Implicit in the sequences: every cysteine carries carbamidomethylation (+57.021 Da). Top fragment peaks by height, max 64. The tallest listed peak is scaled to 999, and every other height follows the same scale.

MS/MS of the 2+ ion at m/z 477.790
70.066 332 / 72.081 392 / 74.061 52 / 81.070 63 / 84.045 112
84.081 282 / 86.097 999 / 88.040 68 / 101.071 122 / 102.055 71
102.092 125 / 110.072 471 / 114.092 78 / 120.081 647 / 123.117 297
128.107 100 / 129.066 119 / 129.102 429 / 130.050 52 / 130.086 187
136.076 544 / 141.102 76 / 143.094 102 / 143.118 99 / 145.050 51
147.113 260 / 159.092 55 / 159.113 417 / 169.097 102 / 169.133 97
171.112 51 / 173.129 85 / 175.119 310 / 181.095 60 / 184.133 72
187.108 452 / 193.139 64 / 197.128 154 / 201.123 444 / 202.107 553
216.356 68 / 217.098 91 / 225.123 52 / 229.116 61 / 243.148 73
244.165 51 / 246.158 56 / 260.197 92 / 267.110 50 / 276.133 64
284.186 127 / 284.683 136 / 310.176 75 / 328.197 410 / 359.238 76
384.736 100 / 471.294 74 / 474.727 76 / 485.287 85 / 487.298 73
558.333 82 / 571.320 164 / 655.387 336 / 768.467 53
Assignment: SVLPALQAR, secure, 99%
Modified residues: none
Molecular formula: C42H75N13O12
Explained intensity: 38%
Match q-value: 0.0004
Protein: Telomerase protein component 1 (Tep1, P97499)
Location: 929-937
Neutral mass: 953.565 Da
Residues the ladder does not order: S1-V2, L6-Q7
Peak assignments:
imm(P)	70.066
imm(V)	72.081
imm(Q-NH3)	84.045
imm(L/I)	86.097
imm(Q)	101.071
a2	159.113
b2-H2O	169.097
y1	175.119
b2	187.108
y2	246.158
y6^2	328.197
y7^2	384.736
y4	487.298
y5	558.333
y6	655.387
y7	768.467

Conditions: Sample origin: Mus musculus. enzyme=trypsin. Fragmentation mode: HCD.